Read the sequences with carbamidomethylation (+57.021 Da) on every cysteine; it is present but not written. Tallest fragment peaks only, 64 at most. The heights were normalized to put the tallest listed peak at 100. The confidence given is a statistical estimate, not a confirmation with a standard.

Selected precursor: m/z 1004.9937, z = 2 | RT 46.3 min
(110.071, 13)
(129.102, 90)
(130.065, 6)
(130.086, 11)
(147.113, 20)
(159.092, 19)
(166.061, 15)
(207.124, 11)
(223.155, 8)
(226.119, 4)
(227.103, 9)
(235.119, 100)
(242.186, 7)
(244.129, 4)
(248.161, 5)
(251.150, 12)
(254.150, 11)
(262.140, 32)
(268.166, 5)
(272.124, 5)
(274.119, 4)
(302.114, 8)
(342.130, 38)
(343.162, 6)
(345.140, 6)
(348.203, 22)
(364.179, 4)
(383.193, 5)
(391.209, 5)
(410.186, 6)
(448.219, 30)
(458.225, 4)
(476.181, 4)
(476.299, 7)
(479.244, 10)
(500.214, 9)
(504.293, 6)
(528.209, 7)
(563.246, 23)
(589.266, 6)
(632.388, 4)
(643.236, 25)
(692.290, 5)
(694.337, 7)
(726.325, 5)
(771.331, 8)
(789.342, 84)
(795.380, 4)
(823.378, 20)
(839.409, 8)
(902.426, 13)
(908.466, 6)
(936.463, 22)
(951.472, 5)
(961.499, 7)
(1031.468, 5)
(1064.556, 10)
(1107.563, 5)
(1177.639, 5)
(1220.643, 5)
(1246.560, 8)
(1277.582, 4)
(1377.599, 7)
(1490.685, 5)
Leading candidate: (+43.01)-IKPHLMSQELPEDWDK 99%
Elemental formula: C89H137N23O28S
Theoretical neutral mass: 2007.9724 Da
Mass error: +0.2 ppm
Protein's organism: Homo sapiens
Order taken from the database: I1-H4, S7-Q8
Explained peaks:
m/z 147.113: y1 +K
m/z 262.140: y2 +D
m/z 448.219: y3 +W
m/z 563.246: y4 +D
m/z 692.290: y5 +E
m/z 789.342: y6 +P
m/z 902.426: y7 +L
m/z 1031.468: y8 +E
m/z 1246.560: y10 +SQ
m/z 1377.599: y11 +M
m/z 1490.685: y12 +L
m/z 632.388: b5
m/z 1107.563: b9
m/z 1220.643: b10 +L
m/z 130.086: y1-NH3
m/z 244.129: y2-H2O
m/z 771.331: y6-H2O
m/z 268.166: b2-NH3
m/z 961.499: b8-NH3
m/z 129.102: a1
m/z 207.124: internal-PH-CO
m/z 223.155: internal-HL-CO
m/z 227.103: internal-PE
m/z 235.119: internal-PH
m/z 251.150: internal-HL
m/z 274.119: internal-DW-CO
m/z 302.114: internal-DW
m/z 342.130: internal-PED
m/z 345.140: internal-SQE
m/z 348.203: internal-PHL
m/z 458.225: internal-SQEL
m/z 476.181: internal-MSQE
m/z 476.299: internal-KPHL
m/z 479.244: internal-PHLM
m/z 528.209: internal-PEDW
m/z 643.236: internal-PEDWD
m/z 694.337: internal-PHLMSQ
m/z 110.071: H immonium
m/z 159.092: W immonium

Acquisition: Biological source: Homo sapiens. Sample details: clinical group: histologically normal; time: adult; material: CD4+ T cells; extract: basic reversed-phase peptide fractionation; method: basic reversed-phase fractionation, LTQ Orbitrap Velos; fraction: 06. The peptides come from proteins digested with trypsin. Peptide fragmentation: HCD.